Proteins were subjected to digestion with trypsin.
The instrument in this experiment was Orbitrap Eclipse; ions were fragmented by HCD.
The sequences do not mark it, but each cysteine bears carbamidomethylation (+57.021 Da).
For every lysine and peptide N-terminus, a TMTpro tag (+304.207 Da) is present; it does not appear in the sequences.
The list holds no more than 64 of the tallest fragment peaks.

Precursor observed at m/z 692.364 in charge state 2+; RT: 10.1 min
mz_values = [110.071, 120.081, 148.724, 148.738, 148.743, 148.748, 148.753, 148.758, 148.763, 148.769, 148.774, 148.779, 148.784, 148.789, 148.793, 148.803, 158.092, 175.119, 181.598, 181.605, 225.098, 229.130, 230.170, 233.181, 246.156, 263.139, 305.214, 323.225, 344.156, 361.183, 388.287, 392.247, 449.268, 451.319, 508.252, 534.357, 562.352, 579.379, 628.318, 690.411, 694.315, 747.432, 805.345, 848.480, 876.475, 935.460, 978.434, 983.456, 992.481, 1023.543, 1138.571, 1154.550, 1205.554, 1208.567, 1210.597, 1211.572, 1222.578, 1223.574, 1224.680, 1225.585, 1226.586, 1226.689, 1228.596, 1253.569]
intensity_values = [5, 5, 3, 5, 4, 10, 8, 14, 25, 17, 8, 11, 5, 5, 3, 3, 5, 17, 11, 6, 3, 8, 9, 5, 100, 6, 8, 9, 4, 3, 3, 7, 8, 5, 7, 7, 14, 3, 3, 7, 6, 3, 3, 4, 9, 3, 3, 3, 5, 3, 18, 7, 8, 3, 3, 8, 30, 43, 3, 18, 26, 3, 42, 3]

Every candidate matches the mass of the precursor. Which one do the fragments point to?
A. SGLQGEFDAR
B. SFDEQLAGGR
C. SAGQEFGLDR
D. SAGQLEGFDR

A, i.e. SGLQGEFDAR.

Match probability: 0.99
Peak labels: 175.119 y1+, 246.156 y2+, 361.183 y3+, 508.252 y4+, 694.315 y6+, 935.460 y8+, 992.481 y9+, 392.247 b1+, 449.268 b2+, 562.352 b3+, 690.411 b4+, 747.432 b5+, 876.475 b6+, 1023.543 b7+, 1138.571 b8+, 158.092 y1-NH3+, 229.130 y2-NH3+, 344.156 y3-NH3+, 805.345 y7-NH3+, 534.357 a3+, 848.480 a6+, 120.081 immonium F, 305.214 whole tag